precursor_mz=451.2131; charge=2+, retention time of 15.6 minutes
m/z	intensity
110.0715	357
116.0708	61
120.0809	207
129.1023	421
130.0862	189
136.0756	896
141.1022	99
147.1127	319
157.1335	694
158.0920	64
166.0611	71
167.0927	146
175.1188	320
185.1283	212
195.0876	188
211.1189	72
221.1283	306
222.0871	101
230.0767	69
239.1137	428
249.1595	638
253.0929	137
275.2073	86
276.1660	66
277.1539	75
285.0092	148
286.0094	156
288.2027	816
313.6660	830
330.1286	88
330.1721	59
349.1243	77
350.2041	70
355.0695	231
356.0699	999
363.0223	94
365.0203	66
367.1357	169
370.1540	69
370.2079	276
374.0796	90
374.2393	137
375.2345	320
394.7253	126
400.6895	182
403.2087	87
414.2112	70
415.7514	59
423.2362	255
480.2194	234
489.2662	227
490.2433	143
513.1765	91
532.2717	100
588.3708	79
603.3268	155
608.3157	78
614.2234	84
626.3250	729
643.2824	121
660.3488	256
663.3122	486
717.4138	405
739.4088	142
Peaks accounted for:
y1 +R	175.1188
y2 +L	288.2027
y4 +ED	532.2717
y5 +M	663.3122
y6(2+) +H	400.6895
b2 +TH	239.1137
b3 +M	370.1540
b5 +ED	614.2234
y1-NH3	158.0920
a2	211.1189
imm(H)	110.0715
Possible identities:
- THMEDLR (0.98)
Modified residues: none | Elemental formula: C36H60N12O13S | Intensity explained: 20% | Bonds covered: 5 of 6 | From protein: Cell division control gtp binding protein (A0A0F7SUG2) | Organism: Phaffia rhodozyma | Observed mass: 900.412 Da | Residues the ladder does not order: E4-D5
Probably co-isolated: YLHDNIK, charge 2, m/z 451.74; its peaks: y1 147.1127, b2 277.1539, y3 374.2393, b3 414.2112, y4 489.2662, y5 626.3250, b5 643.2824, y6 739.4088

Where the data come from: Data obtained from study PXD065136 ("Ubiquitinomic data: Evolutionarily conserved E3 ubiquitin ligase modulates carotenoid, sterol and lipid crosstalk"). Sample origin: Phaffia rhodozyma. Sample conditions: strain: CBS 6938; material: cells; time: 12 h culture; extract: K-ε-GG ubiquitin remnant peptide enrichment. Digestion enzyme: trypsin. Data were collected with HCD fragmentation on Q Exactive HF-X.